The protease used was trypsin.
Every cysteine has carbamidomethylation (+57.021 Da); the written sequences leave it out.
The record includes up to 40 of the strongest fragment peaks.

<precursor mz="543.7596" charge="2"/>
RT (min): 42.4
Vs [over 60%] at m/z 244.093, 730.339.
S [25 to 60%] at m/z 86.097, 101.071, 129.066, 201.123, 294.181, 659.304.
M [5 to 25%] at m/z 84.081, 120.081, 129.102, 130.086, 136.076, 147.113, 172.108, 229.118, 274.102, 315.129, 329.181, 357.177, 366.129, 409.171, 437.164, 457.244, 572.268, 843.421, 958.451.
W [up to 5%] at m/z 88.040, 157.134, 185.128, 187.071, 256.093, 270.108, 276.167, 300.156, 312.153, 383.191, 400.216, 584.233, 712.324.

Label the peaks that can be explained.
147.113 → y(1)
294.181 → y(2)
457.244 → y(3)
572.268 → y(4)
659.304 → y(5)
730.339 → y(6)
843.421 → y(7)
958.451 → y(8)
129.066 → b(2)
244.093 → b(3)
357.177 → b(4)
129.102 → y(1)-H2O
130.086 → y(1)-NH3
712.324 → y(6)-H2O
101.071 → a(2)
329.181 → a(4)
157.134 → internal-LA-CO
185.128 → internal-LA
187.071 → internal-AD
201.123 → internal-DL-CO
229.118 → internal-DL
256.093 → internal-ASD-H2O
274.102 → internal-ASD
300.156 → internal-ADL
366.129 → internal-SDY
437.164 → internal-ASDY
84.081 → K-NH3 immonium
86.097 → L/I immonium
88.040 → D immonium
120.081 → F immonium
136.076 → Y immonium

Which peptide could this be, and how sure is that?
GADLASDYFK (prob. 0.99)

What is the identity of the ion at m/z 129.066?
m/z 129.066 is b(2): the first 2 residues (GA), charge 1+.

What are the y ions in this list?
y1, y2, y3, y4, y5, y6, y7 and y8.

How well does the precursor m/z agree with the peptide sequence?
Theory gives m/z 543.7587; the error is then +1.6 ppm.

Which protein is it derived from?
GTP cyclohydrolase II (SMACR_07018, A0A8S8ZCW7), residues 416 to 425.